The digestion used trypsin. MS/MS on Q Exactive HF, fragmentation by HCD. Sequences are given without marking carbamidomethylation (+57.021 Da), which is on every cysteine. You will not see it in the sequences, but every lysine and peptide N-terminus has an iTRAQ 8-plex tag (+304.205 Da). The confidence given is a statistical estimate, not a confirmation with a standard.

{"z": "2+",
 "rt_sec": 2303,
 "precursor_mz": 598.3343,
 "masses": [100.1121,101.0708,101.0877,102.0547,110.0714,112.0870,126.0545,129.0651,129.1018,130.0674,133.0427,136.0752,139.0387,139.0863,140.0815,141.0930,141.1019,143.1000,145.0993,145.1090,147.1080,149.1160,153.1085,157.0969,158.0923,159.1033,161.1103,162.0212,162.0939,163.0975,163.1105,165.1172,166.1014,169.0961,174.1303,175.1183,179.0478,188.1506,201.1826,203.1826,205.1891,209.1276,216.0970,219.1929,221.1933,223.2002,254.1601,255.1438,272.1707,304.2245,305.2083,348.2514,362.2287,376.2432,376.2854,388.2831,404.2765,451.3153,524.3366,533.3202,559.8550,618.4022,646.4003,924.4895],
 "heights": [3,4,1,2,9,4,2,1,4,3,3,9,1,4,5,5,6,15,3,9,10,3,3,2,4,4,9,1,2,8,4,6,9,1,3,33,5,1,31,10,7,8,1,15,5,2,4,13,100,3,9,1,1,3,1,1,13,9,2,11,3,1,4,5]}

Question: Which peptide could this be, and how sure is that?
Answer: VELYDPR [high]

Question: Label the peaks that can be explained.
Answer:
m/z 175.1183: y1 +R
m/z 272.1707: y2 +P
m/z 404.2765: b1 +V
m/z 533.3202: b2 +E
m/z 646.4003: b3 +L
m/z 924.4895: b5 +YD
m/z 158.0923: y1-NH3
m/z 254.1601: y2-H2O
m/z 255.1438: y2-NH3
m/z 376.2854: a1
m/z 618.4022: a3
m/z 102.0547: imm. E
m/z 112.0870: imm. R-NH3
m/z 136.0752: imm. Y
m/z 305.2083: intact tag